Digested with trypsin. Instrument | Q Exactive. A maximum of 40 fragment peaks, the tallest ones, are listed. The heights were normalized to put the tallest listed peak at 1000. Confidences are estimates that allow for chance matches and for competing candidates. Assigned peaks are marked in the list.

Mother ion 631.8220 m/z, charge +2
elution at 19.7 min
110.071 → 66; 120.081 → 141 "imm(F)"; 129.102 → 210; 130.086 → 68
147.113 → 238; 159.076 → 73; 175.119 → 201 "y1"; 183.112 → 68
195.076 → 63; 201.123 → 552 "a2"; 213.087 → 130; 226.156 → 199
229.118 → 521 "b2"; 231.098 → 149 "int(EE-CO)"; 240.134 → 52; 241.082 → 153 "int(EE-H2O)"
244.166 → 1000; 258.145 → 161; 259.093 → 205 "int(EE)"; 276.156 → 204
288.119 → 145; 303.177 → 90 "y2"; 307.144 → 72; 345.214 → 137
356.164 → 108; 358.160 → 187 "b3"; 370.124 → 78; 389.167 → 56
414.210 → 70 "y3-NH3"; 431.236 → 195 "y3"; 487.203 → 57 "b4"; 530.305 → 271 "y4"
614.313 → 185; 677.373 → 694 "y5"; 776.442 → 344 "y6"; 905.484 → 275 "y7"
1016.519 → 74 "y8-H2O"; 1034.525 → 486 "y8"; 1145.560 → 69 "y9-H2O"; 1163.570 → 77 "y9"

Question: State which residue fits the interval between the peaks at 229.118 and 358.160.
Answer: A residue mass of 129.043, that of glutamate (E), matches the observed gap of 129.042.

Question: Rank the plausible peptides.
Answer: VEEEVFVQQR 0.99

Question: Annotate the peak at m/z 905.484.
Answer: m/z 905.484 = y7; the last 7 residues (EVFVQQR), charge 1+.

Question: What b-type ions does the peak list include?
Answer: b2, b3 and b4.

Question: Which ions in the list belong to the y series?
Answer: y1, y2, y3, y4, y5, y6, y7, y8 and y9.